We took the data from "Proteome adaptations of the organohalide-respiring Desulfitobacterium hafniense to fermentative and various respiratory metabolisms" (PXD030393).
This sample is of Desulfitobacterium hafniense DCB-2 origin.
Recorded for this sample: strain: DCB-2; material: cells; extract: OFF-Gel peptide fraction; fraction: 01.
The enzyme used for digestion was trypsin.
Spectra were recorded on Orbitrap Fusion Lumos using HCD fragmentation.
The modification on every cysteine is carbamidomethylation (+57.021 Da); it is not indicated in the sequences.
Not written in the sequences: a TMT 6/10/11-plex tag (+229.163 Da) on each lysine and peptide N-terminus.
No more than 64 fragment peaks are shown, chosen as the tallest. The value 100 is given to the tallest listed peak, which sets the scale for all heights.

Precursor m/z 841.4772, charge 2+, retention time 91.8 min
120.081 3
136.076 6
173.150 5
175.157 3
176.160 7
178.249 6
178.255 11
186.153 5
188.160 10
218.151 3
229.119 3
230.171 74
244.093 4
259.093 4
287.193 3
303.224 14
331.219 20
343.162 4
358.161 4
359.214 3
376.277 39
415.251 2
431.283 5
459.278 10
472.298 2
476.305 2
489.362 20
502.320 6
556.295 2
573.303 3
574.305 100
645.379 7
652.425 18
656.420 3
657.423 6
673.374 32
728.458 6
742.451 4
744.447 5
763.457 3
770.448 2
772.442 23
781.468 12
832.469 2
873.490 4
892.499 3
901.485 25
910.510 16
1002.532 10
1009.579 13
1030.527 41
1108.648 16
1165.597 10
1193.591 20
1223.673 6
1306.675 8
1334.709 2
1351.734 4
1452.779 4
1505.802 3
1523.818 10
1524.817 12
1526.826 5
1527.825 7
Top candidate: TQDVVEEYLK
Confidence in the match: 99%
PTMs: only the fixed ones
Molecular formula: C70[13C]8H126N14[15N]2O24
Calculated monoisotopic mass: 1680.9340 Da
Share of listed intensity explained: 81%
Cleavages seen: 9 of 9
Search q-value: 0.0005
Protein match: Dinitrogenase iron-molybdenum cofactor biosynthesis protein (Dhaf_1986, B8FRB1)
Protein positions: 89-98
Protein's organism: Desulfitobacterium hafniense
Stretches of unproven order: none
Peak assignments:
120.081 3 ?
136.076 6 Y immonium
173.150 5 ?
175.157 3 ?
176.160 7 ?
178.249 6 ?
178.255 11 ?
186.153 5 ?
188.160 10 ?
218.151 3 ?
229.119 3 VE internal
230.171 74 whole tag
244.093 4 QD internal
259.093 4 EE internal
287.193 3 ?
303.224 14 a1
331.219 20 b1
343.162 4 QDV internal
358.161 4 VEE internal
359.214 3 ?
376.277 39 y1
415.251 2 ?
431.283 5 a2
459.278 10 b2
472.298 2 ?
476.305 2 ?
489.362 20 y2
502.320 6 ?
556.295 2 b3-H2O
573.303 3 ?
574.305 100 b3
645.379 7 a4
652.425 18 y3
656.420 3 ?
657.423 6 ?
673.374 32 b4
728.458 6 ?
742.451 4 ?
744.447 5 a5
763.457 3 y4-H2O
770.448 2 ?
772.442 23 b5
781.468 12 y4
832.469 2 precursor-H2O++
873.490 4 a6
892.499 3 y5-H2O
901.485 25 b6
910.510 16 y5
1002.532 10 a7
1009.579 13 y6
1030.527 41 b7
1108.648 16 y7
1165.597 10 a8
1193.591 20 b8
1223.673 6 y8
1306.675 8 b9
1334.709 2 y9-NH3
1351.734 4 y9
1452.779 4 ?
1505.802 3 ?
1523.818 10 ?
1524.817 12 ?
1526.826 5 ?
1527.825 7 ?